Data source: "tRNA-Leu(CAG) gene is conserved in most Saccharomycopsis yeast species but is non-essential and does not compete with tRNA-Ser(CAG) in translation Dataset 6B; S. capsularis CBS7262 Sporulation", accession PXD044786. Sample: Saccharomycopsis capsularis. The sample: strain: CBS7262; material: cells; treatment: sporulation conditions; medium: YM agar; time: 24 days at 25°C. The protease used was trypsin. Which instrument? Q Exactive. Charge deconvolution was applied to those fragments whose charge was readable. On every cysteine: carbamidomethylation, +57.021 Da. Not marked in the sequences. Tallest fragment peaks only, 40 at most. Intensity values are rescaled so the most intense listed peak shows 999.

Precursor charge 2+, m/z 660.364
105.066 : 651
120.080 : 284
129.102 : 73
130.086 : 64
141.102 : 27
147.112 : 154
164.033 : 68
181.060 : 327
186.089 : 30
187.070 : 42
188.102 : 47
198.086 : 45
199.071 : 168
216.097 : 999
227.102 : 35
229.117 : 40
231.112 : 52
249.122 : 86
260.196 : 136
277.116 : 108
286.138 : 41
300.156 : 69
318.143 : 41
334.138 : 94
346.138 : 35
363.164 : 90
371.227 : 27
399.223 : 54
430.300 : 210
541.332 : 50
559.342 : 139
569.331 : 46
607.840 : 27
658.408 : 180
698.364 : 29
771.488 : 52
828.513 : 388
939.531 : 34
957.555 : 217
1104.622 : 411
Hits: unassigned